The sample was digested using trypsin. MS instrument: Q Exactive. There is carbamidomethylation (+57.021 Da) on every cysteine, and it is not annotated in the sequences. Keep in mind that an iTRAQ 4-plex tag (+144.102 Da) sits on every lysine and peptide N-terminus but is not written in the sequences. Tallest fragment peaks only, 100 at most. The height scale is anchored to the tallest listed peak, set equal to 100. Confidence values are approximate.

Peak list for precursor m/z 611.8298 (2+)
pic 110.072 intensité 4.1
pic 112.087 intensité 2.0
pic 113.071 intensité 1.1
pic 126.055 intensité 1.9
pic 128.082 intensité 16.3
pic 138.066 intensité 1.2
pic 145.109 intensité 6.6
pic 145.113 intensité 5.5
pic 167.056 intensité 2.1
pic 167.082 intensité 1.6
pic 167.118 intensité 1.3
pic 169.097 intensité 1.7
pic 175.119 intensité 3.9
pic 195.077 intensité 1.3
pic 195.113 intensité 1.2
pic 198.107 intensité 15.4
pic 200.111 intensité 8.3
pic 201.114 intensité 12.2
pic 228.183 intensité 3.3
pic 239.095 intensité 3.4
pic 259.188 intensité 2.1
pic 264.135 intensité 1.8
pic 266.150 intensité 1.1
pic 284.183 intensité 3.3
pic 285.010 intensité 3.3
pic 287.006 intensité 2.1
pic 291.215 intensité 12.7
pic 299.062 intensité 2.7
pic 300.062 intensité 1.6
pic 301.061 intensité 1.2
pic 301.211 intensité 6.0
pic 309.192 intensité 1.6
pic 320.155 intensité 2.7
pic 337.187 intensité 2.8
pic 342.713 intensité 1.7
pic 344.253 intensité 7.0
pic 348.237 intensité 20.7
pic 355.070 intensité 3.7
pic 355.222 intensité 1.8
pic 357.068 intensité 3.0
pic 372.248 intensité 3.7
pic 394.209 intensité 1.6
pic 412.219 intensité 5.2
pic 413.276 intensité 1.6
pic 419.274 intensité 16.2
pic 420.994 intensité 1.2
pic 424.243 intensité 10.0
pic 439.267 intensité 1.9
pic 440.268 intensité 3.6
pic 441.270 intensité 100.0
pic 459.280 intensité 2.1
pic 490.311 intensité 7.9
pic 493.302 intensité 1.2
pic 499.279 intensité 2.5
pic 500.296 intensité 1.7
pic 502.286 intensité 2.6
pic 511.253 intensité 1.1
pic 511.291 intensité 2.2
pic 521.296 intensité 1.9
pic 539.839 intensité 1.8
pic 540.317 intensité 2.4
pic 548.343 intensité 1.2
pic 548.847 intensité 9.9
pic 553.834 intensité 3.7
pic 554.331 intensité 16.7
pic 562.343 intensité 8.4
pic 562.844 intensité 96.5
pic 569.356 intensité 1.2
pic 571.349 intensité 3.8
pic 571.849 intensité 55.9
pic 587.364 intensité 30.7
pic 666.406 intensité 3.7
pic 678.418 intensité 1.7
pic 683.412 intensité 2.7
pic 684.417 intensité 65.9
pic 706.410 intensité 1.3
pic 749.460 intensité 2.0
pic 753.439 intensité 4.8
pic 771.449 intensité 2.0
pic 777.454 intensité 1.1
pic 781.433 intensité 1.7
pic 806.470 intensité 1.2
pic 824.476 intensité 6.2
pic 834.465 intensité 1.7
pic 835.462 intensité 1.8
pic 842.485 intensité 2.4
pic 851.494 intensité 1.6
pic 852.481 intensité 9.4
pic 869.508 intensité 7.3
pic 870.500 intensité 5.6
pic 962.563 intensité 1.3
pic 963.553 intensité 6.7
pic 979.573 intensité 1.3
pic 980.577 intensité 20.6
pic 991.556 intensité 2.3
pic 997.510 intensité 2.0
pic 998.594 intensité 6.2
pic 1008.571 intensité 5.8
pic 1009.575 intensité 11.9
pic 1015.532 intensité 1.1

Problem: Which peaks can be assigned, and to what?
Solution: y1 +K (291.215), y2 +G (348.237), y3 +A (419.274), y4 +A (490.311), y5 +P (587.364), y6 +P (684.417), y6(2+) (342.713), b1 +R (301.211), b2 +A (372.248), y7-H3PO4 (753.439), y8-H3PO4 (824.476), b2-NH3 (355.222), b3-H3PO4 (441.270), b6-H3PO4 (706.410), b7-H3PO4 (777.454), b8-H3PO4 (834.465), a2 (344.253), a3 (511.253), prec-H3PO4(2+) (562.844), int(PP-CO) (167.118), int(PA) (169.097), int(PP) (195.113), int(PPA) (266.150), int(PPAA) (337.187), int(PPAAG) (394.209), Imm-R-NH3 (112.087), cleaved tag (145.109), b8-H3PO4 M+1 (835.462)

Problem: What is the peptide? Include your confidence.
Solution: RAS(ph)PPAAGK
Conf.: very strong
Competing matches: none close

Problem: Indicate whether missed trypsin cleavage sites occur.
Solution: missed=1; after R1.

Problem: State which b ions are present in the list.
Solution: b1 and b2.